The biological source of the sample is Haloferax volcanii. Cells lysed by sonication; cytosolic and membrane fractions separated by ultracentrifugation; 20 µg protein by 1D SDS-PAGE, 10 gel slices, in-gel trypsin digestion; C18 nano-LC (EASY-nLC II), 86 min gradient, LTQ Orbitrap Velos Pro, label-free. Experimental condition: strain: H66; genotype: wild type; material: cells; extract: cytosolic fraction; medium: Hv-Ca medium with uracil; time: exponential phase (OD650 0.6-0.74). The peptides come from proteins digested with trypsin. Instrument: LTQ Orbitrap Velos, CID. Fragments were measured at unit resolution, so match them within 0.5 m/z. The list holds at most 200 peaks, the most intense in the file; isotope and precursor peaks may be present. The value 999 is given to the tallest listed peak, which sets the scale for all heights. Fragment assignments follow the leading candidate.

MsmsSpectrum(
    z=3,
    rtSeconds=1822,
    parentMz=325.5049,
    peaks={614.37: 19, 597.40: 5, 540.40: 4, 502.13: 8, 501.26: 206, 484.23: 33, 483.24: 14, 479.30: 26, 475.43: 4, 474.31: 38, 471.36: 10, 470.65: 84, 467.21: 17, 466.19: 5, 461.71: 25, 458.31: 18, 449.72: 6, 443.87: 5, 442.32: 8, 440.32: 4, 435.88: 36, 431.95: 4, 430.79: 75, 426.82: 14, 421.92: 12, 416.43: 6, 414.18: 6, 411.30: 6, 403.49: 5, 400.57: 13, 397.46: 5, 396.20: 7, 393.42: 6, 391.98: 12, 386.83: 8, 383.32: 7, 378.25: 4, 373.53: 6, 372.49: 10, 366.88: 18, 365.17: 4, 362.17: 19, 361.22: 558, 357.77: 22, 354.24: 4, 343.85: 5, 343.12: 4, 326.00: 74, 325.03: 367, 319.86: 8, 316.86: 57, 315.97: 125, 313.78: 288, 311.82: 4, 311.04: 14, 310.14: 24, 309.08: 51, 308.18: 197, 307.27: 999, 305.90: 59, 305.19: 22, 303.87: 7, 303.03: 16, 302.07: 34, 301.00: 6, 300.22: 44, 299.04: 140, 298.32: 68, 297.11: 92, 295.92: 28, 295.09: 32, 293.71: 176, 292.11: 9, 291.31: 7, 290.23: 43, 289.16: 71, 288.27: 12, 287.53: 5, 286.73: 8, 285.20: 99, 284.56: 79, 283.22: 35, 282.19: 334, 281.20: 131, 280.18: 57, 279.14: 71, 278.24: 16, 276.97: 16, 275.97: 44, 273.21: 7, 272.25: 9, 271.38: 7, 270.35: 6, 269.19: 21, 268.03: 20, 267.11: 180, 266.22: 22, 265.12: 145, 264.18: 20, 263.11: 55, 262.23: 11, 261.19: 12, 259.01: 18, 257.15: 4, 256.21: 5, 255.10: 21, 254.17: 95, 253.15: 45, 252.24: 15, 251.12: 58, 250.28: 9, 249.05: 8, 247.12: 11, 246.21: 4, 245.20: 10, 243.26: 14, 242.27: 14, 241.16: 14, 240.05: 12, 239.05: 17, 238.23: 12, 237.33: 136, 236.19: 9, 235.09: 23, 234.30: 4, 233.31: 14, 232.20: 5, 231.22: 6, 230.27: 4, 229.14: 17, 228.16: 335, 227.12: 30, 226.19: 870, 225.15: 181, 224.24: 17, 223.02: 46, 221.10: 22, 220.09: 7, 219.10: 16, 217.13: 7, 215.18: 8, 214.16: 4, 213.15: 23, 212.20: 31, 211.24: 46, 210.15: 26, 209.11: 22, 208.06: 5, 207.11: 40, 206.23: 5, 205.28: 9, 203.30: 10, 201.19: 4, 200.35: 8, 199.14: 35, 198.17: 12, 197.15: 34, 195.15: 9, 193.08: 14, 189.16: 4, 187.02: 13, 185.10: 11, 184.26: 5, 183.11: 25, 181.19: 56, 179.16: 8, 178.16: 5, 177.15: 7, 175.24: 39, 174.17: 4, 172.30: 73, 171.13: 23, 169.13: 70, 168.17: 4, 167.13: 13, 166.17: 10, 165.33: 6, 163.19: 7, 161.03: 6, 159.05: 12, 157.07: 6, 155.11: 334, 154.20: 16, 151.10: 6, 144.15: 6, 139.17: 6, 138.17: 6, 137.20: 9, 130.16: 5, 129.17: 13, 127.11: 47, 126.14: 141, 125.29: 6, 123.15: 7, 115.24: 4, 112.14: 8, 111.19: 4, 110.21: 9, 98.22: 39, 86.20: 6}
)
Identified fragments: y_1 = 175.24; b_2-H2O = 225.15; b_2-NH3 = 226.19; y_2 = 361.22; y_2 isotope = 362.17; y_3 = 474.31; y_3 isotope = 475.43; b_4 = 501.26; b_4 isotope = 502.13
Sequences that fit: {"NKEELWR": "strong"}
Modified residues: none | Calculated monoisotopic mass: 973.4981 Da | Error: -5.4 ppm | Bonds covered: 3 of 6 | Protein: Small ribosomal subunit protein uS4 (rps4, A0A558G966) | Protein positions: 36-42 | Measured neutral mass: 973.493 Da | Order taken from the database: N1-E4